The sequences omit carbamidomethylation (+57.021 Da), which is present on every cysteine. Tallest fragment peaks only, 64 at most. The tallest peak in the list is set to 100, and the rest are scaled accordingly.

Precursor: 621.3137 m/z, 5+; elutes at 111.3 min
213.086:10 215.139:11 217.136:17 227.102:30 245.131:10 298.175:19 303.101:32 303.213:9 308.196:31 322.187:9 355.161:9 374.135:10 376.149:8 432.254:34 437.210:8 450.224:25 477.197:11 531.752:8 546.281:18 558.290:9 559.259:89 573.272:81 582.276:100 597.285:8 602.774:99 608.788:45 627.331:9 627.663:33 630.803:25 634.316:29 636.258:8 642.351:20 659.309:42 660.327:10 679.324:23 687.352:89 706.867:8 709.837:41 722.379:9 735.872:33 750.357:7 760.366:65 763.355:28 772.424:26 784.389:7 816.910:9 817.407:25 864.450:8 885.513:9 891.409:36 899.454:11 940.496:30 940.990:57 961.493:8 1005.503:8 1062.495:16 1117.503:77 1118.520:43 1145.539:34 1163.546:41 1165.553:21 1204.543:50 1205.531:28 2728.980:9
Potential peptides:
1. AHLDHIPDYTPPLLTTISPEQESDERK 0.99
Chemical formula: C136H212N36O47
Theoretical neutral mass: 3101.5306 Da
Cleavages seen: 19 of 26
Source protein: CLK4-associating serine/arginine rich protein (CLASRP, Q8N2M8)
Position in protein: 84-110
Peak annotations: int PD (213.09), int LT (215.14), int PE (227.10), int ISP (298.18), y2 (303.21), int PPL (308.20), b3 (322.19), int PEQ (355.16), int PDY (376.15), y3 (432.25), b4 (437.21), b8^2 (450.22), int PDYT (477.20), b9^2 (531.75), y9^2 (559.26), b10-H2O^2 (573.27), b10^2 (582.28), y10^2 (602.77), b11^2 (630.80), y5 (634.32), y11^2 (659.31), b12^2 (679.32), b6 (687.35), y12^2 (709.84), b13^2 (735.87), y13^2 (760.37), y6 (763.36), y14^2 (816.91), y15-H2O^2 (864.45), y7 (891.41), b17-H2O^2 (940.99), y17-H2O^2 (961.49), b9 (1062.50), y9 (1117.50), b10-H2O (1145.54), b10 (1163.55), y10 (1204.54)

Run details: The material is from Homo sapiens. The sample: strain: K562; treatment: none (nuclear proteome); extract: nuclear extract, FASP digest; method: label-free, SAX fractionation; fraction: SAX pH 4. The protein sample was treated with trypsin for digestion. MS2 fragmentation method: HCD.